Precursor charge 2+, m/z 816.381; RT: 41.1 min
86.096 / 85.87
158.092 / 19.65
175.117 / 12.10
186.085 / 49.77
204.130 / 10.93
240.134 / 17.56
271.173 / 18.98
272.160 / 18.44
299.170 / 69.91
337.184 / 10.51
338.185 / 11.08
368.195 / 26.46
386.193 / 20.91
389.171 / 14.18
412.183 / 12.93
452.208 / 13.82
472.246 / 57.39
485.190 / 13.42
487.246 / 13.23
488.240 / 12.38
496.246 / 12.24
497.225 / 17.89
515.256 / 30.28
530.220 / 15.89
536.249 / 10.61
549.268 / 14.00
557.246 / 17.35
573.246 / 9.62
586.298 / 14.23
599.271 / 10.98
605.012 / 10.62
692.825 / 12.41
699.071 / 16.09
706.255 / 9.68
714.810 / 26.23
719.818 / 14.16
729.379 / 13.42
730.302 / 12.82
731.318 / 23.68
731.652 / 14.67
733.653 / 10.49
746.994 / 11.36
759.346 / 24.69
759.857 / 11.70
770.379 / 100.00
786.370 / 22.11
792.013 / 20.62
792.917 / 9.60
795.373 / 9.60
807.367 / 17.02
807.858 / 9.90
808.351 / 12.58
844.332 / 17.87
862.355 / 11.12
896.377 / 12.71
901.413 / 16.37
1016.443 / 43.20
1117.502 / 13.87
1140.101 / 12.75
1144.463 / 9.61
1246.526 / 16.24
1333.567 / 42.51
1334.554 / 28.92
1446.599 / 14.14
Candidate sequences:
1. NALSETDMPSNPEAR (confidence 90%)
Chemical formula: C65H106N20O27S
Monoisotopic mass: 1630.7257 Da
Cleavages seen: 11 of 14
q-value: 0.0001
Protein match: Uncharacterized protein (HFX_1021, I3R3C9)
Precursor neutral mass: 1630.747 Da
Order not shown by the fragments: P9-S10, P12-A14
Annotated peaks: 86.096: imm(L/I), 158.092: a2+, 175.117: y1+, 186.085: b2+, 271.173: a3+, 272.160: int. ALS, 299.170: b3+, 368.195: b4-H2O+, 412.183: int. NPEA, 472.246: y4+, 487.246: a5+, 515.256: b5+, 586.298: y5+, 599.271: b6-NH3+, 731.318: b7+, 759.346: y14++, 770.379: y7+, 807.367: parent-H2O++, 807.858: parent-NH3++, 862.355: b8+, 901.413: y8+, 1016.443: y9+, 1117.502: y10+, 1246.526: y11+, 1333.567: y12+

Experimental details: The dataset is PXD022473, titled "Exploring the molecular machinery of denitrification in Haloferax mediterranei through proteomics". In terms of species, the sample is from Haloferax mediterranei ATCC 33500. Proteins were cut into peptides with trypsin. Peptides were fragmented with CID.